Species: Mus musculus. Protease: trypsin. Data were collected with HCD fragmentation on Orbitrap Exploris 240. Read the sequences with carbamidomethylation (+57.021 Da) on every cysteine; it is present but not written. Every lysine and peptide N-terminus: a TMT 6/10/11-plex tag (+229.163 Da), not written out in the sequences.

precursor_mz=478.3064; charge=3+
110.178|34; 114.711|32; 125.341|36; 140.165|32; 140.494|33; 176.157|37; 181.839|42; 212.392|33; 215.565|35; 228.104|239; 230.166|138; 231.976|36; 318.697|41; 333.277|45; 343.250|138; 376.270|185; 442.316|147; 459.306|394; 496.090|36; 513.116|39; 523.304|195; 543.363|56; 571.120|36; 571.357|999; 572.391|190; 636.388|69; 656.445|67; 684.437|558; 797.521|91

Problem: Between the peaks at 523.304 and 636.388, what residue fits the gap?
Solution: The match is leucine or isoleucine (L/I): gap 113.084, residue mass 113.084.

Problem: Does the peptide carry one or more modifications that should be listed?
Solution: Yes, the following: oxidation on M7.

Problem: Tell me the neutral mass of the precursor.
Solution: 1431.897 Da, where the mass equals 3 times (m/z − 1.00728).

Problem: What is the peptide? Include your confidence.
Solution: IVEILLM(+15.99)K - 99%

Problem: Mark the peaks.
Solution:
230.166	intact tag
318.697	y3++
343.250	b1
376.270	y1
442.316	b2
459.306	y2-CH4SO
523.304	y2
543.363	a3
571.357	b3
572.391	y3-CH4SO
636.388	y3
656.445	a4
684.437	b4
797.521	b5

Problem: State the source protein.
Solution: RNA binding motif protein, X-linked-like-1 (Rbmxl1, Q91VM5), residues 34 to 41 (other genes whose proteins hold it: 1).

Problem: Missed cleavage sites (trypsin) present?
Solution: Missed cleavages: none.

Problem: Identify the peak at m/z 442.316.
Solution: m/z 442.316 represents b2, namely the first 2 residues (IV), charge 1+.